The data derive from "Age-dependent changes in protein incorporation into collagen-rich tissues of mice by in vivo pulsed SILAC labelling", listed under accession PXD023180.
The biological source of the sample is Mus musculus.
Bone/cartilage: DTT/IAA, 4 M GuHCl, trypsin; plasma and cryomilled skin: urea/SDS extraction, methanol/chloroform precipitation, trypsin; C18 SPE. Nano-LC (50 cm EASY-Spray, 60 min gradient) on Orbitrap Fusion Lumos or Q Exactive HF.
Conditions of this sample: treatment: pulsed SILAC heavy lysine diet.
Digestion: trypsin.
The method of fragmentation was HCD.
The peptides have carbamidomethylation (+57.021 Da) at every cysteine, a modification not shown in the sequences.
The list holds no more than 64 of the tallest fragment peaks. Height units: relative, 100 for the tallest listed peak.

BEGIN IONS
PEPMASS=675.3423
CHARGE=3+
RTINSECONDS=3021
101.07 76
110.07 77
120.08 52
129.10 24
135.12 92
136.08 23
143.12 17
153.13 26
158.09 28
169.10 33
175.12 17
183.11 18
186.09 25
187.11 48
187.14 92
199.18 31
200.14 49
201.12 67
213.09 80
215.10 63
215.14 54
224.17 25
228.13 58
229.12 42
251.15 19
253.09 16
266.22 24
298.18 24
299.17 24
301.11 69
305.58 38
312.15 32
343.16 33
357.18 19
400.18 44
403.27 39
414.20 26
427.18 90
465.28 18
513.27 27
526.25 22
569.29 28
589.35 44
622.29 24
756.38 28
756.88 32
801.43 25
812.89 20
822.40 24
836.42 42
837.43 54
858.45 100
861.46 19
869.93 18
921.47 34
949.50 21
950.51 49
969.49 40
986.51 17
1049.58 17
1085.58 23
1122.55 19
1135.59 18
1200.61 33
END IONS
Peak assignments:
- y7+, 858.45
- y1-H2O+, 135.12
- PDVD internal, 427.18
- imm H, 110.07
- imm Q, 101.07
- b2+, 215.10
- a2+, 187.11
- y4+, 589.35
- DVQG internal, 400.18
- y8-NH3+, 969.49
- y3+, 403.27
- DIN internal, 343.16
- y10+, 1200.61
- PDV internal, 312.15
- y13++ 13C, 756.88
- y13++, 756.38
- b5+, 513.27
- y1+, 153.13
- DINA internal, 414.20
- y6+, 801.43
- INA internal, 299.17
- y2+, 266.22
- y9+, 1085.58
- PDVDV internal, 526.25
- y8+, 986.51
Proposed peptide: VDINAPDVDVQGPDWHLK[Label:13C(6)]
P(correct): 99%
Also possible: none found
Modified residues: a heavy SILAC label on K18; Chemical formula: C84[13C]6H136N24O29; Calculated mass: 2023.0106 Da; Precursor error: -2.7 ppm; Organism: Mus musculus; Neutral mass: 2023.005 Da; Residues whose order the peaks leave open: V1-D2, I3-A5, P6-V8, P13-D14